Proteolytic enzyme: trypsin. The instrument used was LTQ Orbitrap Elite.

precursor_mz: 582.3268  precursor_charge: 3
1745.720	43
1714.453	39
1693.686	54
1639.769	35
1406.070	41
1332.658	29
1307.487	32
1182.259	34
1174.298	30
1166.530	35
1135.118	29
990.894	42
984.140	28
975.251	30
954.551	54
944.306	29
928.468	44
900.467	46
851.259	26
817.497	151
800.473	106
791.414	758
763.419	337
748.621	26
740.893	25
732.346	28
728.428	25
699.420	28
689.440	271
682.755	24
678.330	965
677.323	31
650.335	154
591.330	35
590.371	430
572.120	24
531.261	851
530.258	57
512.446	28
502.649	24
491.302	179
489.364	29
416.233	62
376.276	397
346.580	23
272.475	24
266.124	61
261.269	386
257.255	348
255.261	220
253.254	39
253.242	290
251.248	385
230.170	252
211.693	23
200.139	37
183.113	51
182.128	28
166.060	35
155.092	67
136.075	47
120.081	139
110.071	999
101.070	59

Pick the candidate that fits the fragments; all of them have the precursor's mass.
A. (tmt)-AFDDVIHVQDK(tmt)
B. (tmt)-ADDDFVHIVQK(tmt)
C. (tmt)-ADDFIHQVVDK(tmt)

Chosen: C ((tmt)-ADDFIHQVVDK(tmt)).

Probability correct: 0.99
Peaks accounted for: 101.070: Imm-Q | 110.071: Imm-H | 120.081: Imm-F | 230.170: cleaved tag | 266.124: int HQ | 376.276: y1 | 416.233: b2 | 491.302: y2 | 531.261: b3 | 590.371: y3 | 650.335: a4 | 678.330: b4 | 689.440: y4 | 763.419: a5 | 791.414: b5 | 800.473: y5-17 | 817.497: y5 | 928.468: b6 | 954.551: y6